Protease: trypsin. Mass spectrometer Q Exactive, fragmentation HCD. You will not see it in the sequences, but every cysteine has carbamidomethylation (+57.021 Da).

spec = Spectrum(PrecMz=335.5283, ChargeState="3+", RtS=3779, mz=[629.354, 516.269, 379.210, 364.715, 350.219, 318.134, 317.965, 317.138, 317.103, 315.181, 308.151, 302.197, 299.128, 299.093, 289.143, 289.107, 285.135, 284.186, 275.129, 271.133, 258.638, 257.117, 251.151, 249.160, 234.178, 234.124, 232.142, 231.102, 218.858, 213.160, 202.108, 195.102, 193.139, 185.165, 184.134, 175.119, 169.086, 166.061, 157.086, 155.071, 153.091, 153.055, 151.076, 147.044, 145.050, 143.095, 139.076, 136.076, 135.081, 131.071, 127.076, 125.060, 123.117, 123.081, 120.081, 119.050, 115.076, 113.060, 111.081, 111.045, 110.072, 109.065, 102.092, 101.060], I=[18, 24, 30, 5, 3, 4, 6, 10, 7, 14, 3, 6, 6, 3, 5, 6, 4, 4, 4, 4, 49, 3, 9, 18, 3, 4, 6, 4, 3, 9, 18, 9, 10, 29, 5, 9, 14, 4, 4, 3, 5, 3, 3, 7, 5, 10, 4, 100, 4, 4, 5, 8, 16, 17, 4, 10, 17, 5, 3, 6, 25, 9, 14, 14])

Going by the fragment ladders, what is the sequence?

The precursor at m/z 335.5283 with charge 3+ has a neutral mass of 1003.563 Da.

y ladder, starting at 19.018 for water plus a proton, read from the C-terminus:
y1 175.119: +156.101 = R
y2 232.142: +57.023 = G
y3 379.210: +147.068 = F
y4 516.269: +137.059 = H
y5 629.354: +113.085 = L/I
From the last y ion to the whole peptide (MH+): 375.22 = unidentified residues

What the steps support is <375.22>LHFGR; they leave the rest open. Mass does not tell L from I, so L stands for either.

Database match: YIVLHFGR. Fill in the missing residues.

375.22: YIV, 375.216 by calculation
Whole peptide: calculated 1003.560 Da, measured 1003.563.

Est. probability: 0.99
Labelled peaks: 110.072 immonium H, 120.081 immonium F, 136.076 immonium Y, 175.119 y(1), 185.165 internal-IV-CO, 213.160 internal-IV, 232.142 y(2), 249.160 a(2), 251.151 internal-LH, 258.638 y(4)++, 285.135 internal-HF, 315.181 y(5)++, 350.219 internal-VLH, 364.715 y(6)++, 379.210 y(3), 516.269 y(4), 629.354 y(5)